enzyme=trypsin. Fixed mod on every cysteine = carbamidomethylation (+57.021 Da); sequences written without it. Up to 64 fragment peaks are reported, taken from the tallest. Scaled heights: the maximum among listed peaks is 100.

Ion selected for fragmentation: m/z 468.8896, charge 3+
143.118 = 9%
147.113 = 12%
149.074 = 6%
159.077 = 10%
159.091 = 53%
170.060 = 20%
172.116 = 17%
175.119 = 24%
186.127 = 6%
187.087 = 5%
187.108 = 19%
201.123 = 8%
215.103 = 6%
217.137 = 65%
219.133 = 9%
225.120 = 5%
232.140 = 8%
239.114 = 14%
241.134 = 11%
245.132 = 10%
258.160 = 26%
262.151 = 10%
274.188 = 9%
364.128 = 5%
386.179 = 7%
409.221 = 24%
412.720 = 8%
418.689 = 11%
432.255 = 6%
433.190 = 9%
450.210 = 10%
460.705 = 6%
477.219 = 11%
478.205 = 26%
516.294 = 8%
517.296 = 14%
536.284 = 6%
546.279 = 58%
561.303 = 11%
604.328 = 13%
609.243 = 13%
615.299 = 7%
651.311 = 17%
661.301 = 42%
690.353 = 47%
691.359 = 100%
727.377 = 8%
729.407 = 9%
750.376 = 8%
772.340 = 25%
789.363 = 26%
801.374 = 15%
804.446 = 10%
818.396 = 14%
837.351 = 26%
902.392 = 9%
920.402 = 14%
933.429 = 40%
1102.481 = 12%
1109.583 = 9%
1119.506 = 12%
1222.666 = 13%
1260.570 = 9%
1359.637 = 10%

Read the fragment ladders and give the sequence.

The precursor has m/z 468.8896 and charge 3+, which gives a neutral mass of 1403.647 Da.

y ladder, read from the C-terminal end, beginning with water plus a proton (19.018):
y1 147.113: +128.095 = K
y3 432.255: +285.142 = maybe E + R, or V + W; order not shown
y4 561.303: +129.048 = E
y5 690.353: +129.050 = E
y6 818.396: +128.043 = Q
y7 933.429: +115.033 = D
y8 1119.506: +186.077 = W
MH+ - last y ion: 285.15 = maybe E + R, or V + W; order not shown

Combined: <gap 285.15>WDQEE<gap 285.142>K. These steps give only the mass of each gap.

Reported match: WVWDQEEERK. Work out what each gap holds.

WV weighs 285.148, for the gap of 285.15.
ER weighs 285.144, for the gap of 285.142.
The whole peptide comes to 1403.647 Da, against 1403.647 measured.

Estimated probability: 0.99
Peak identities: {"y1": 147.113, "immonium W": 159.091, "a2": 258.160, "y3": 432.255, "y4": 561.303, "y5": 690.353, "y6-NH3": 801.374, "y6": 818.396, "y7": 933.429, "y8-NH3": 1102.481, "y8": 1119.506}
Probably co-isolated: QQTHMLDVMQDHFSR, charge 4, m/z 468.97; its peaks: y1 175.119, y2 262.151, y3 409.221, y4 546.279, y5 661.301, y6 789.363, y7 920.402